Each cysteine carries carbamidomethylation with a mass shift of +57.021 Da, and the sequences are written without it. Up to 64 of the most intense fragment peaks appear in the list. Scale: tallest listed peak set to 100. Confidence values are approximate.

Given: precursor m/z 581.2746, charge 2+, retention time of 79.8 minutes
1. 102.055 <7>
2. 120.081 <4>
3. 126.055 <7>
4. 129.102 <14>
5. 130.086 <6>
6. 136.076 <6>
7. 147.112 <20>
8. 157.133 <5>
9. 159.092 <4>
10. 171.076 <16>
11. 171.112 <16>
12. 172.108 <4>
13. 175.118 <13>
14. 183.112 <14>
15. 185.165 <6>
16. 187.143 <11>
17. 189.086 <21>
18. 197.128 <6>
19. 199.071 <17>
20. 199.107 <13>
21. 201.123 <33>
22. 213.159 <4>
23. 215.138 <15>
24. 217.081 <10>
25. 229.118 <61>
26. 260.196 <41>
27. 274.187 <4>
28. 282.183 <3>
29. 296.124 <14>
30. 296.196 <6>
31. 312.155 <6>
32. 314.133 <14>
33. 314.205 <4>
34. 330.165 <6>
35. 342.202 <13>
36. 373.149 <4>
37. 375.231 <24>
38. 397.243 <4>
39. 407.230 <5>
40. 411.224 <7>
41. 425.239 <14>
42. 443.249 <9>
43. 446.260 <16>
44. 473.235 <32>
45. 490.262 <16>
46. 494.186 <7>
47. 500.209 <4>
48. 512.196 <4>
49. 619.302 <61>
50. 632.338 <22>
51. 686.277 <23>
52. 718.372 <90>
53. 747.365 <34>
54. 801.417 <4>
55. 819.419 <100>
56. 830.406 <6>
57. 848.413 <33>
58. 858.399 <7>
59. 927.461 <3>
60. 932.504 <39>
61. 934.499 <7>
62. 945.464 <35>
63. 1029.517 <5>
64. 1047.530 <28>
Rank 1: ESPTDWADLK, 0.99
Elemental formula: C51H76N12O19
Monoisotopic mass: 1160.5350 Da
Error: -0.3 ppm
Matched intensity: 35%
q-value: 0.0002
Measured neutral mass: 1160.535 Da
Residues whose order the peaks leave open: E1-S2, A7-D8
Ions assigned: 102.055 = a1, 129.102 = y1-H2O, 130.086 = y1-NH3, 147.112 = y1, 159.092 = imm W, 189.086 = a2, 199.071 = b2-H2O, 217.081 = b2, 260.196 = y2, 296.124 = b3-H2O, 314.133 = b3, 373.149 = int(DWA), 446.260 = y4, 473.235 = y8²⁺, 500.209 = int(PTDW), 512.196 = b5-H2O, 632.338 = y5, 686.277 = int(PTDWAD), 747.365 = y6, 830.406 = y7-H2O, 848.413 = y7, 927.461 = y8-H2O, 945.464 = y8
Apparently also in the isolation window: LDLTVEDTVR/2 at m/z 580.81, with 175.118 = y1, 229.118 = b2, 274.187 = y2, 342.202 = b3, 443.249 = b4, 490.262 = y4, 619.302 = y5, 718.372 = y6, 819.419 = y7, 932.504 = y8, 1047.530 = y9

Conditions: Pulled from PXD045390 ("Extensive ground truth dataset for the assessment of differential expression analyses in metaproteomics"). The proteins were cleaved with trypsin. Tandem mass spectra were obtained on Orbitrap Exploris 480 by means of HCD fragmentation.